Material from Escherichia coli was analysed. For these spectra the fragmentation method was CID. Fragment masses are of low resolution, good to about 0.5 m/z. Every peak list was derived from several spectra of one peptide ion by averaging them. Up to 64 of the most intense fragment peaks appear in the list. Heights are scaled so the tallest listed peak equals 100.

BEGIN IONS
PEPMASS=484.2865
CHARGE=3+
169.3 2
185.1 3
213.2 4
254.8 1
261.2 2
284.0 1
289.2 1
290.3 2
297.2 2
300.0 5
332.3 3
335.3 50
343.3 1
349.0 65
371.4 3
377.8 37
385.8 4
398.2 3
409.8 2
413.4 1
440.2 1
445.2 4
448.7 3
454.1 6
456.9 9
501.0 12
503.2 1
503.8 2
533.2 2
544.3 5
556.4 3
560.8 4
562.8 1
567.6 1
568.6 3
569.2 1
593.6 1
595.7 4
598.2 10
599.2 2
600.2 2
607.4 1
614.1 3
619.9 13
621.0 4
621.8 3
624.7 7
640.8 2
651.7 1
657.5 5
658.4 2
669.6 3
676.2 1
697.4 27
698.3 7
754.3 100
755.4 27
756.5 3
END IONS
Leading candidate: IVAGC(cam)PVPIVIAGGK (99%)
Modified residues: carbamidomethylation on C5
Share of listed intensity explained: 68%
Species: Escherichia coli
Residues the ladder does not order: A3-C5, V10-I11, A12-K15
Matched peaks: a2 = 185.1 | b2 = 213.2 | y4 = 332.3 | b7++ = 349.0 | y8++ = 377.8 | b5 = 501.0 | y6 = 544.3 | b6 = 598.2 | b6 isotope = 599.2 | y13++ = 619.9 | y7 = 657.5 | y7 isotope = 658.4 | y14++ = 669.6 | b7 = 697.4 | b7 isotope = 698.3 | y8 = 754.3 | y8 isotope = 755.4